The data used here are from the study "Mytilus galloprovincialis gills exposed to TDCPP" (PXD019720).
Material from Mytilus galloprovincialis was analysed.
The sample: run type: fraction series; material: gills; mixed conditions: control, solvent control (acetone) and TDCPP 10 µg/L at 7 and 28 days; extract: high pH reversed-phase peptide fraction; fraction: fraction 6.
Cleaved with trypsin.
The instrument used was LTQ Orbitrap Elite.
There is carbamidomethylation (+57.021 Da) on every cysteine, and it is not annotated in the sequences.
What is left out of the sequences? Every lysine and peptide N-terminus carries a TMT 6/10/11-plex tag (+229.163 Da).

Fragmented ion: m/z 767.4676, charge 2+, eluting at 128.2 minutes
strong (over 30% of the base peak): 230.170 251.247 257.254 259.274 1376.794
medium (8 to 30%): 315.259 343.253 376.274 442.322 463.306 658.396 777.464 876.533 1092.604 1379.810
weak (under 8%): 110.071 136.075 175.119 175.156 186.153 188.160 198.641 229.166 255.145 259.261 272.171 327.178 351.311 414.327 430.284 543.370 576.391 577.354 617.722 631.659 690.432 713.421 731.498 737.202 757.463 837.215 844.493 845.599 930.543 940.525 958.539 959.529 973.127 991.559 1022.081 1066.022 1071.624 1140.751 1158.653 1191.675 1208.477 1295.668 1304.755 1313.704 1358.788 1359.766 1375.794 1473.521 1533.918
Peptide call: LVTDVSNLSK
Estimated confidence: 99%
PTMs: only the fixed ones
Theoretical neutral mass: 1532.9180 Da
Precursor mass error: +1.8 ppm
Explained intensity: 43%
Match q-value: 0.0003
From protein: H-type lectin domain-containing protein (MGAL_10B047579, A0A8B6G3S5)
Position in protein: 113-122
Protein's organism: Mytilus galloprovincialis
Order not shown by the fragments: none
Explained peaks: cleaved tag 230.170, a1 315.259, b1 343.253, y1 376.274, a2 414.327, b2 442.322, y2 463.306, b3 543.370, y3 576.391, b4 658.396, y4 690.432, b5 757.463, y5 777.464, b6 844.493, y6 876.533, a7 930.543, b7-H2O 940.525, b7 958.539, y7 991.559, b8 1071.624, y8 1092.604, b9 1158.653, y9 1191.675, p 1533.918